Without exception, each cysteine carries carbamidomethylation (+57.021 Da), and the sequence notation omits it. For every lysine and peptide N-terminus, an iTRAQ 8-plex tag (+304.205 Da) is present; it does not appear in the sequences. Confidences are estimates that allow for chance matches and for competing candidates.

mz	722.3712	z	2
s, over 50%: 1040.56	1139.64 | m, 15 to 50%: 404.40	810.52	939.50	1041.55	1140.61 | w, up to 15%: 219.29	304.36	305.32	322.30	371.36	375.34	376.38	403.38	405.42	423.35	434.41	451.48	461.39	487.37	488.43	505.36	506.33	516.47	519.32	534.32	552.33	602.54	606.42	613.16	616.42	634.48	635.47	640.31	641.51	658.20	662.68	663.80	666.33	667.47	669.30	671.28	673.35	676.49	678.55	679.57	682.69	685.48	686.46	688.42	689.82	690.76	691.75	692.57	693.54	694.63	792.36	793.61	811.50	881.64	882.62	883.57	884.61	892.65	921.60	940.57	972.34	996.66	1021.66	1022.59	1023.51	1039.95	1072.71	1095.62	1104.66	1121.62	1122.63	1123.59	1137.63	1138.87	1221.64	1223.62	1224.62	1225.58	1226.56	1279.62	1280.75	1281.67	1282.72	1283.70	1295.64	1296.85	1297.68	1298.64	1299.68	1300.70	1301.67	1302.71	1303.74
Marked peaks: 322.30 (y2), 423.35 (y3), 552.33 (y4), 666.33 (y5), 810.52 (y7), 939.50 (y8), 1040.56 (y9), 404.40 (b1), 505.36 (b2), 634.48 (b3), 892.65 (b6), 1021.66 (b7), 1122.63 (b8), 534.32 (y4-18), 921.60 (y8-18), 487.37 (b2-18), 616.42 (b3-18), 1104.66 (b8-18), 376.38 (a1), 606.42 (a3), 693.54 (a4), 506.33 (b2 iso1), 635.47 (b3 iso1), 811.50 (y7 iso1), 940.57 (y8 iso1), 1041.55 (y9 iso1), 1123.59 (b8 iso1)
Suggested sequence: VTESGNETFR 0.99
Chemical formula: C54[13C]7H98N17[15N]O22; Calculated monoisotopic mass: 1442.7308 Da; Mass error: -2.1 ppm; Share of listed intensity explained: 46%; Cleavages seen: 7 of 9; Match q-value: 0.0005; Residues the ladder does not order: S4-G5, F9-R10

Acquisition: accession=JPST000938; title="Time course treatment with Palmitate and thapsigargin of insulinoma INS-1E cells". The sample under study is from Rattus rattus. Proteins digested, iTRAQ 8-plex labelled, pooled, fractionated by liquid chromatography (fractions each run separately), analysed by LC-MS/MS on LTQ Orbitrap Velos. Conditions of this sample: material: INS-1E insulinoma cells; strain: INS-1E. Enzyme: trypsin. Measured on LTQ Orbitrap Velos (CID). Fragment m/z values are accurate only to about 0.5.